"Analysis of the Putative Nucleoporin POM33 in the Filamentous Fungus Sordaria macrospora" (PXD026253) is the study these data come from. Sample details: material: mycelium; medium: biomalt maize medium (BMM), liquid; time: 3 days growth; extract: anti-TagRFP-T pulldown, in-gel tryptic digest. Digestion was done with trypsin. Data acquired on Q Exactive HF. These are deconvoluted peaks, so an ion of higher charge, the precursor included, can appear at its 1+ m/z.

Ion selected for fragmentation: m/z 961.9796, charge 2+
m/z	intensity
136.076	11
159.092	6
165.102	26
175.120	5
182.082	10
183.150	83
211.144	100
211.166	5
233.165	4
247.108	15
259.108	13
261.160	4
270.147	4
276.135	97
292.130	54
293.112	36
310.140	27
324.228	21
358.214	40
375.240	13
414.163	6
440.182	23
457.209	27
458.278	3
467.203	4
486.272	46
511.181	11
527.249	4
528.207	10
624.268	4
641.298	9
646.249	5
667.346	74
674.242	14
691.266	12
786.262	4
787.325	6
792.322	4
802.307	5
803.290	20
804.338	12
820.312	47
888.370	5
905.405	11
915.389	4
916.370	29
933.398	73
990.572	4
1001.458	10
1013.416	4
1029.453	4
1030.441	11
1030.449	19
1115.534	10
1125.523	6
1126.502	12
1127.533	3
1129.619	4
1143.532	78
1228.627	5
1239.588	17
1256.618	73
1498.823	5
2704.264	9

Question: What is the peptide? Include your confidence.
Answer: LPSDNNYEPLLPIFQY (99%)

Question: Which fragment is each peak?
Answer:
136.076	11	imm(Y)
159.092	6	?
165.102	26	?
175.120	5	?
182.082	10	y1
183.150	83	a2
211.144	100	b2
211.166	5	?
233.165	4	IF-CO internal
247.108	15	?
259.108	13	?
261.160	4	IF internal
270.147	4	?
276.135	97	FQ internal
292.130	54	y2-H2O
293.112	36	y2-NH3
310.140	27	y2
324.228	21	PLL internal
358.214	40	PIF internal
375.240	13	?
414.163	6	PSDN internal
440.182	23	y3-NH3
457.209	27	y3
458.278	3	?
467.203	4	?
486.272	46	PIFQ internal
511.181	11	?
527.249	4	b5
528.207	10	PSDNN internal
624.268	4	b6-NH3
641.298	9	?
646.249	5	?
667.346	74	y5
674.242	14	?
691.266	12	PSDNNY internal
786.262	4	?
787.325	6	b7-NH3
792.322	4	?
802.307	5	?
803.290	20	?
804.338	12	?
820.312	47	?
888.370	5	?
905.405	11	a8
915.389	4	b8-H2O
916.370	29	b8-NH3
933.398	73	b8
990.572	4	y8
1001.458	10	?
1013.416	4	b9-NH3
1029.453	4	?
1030.441	11	?
1030.449	19	b9
1115.534	10	a10
1125.523	6	b10-H2O
1126.502	12	b10-NH3
1127.533	3	?
1129.619	4	?
1143.532	78	b10
1228.627	5	a11
1239.588	17	b11-NH3
1256.618	73	b11
1498.823	5	?
2704.264	9	?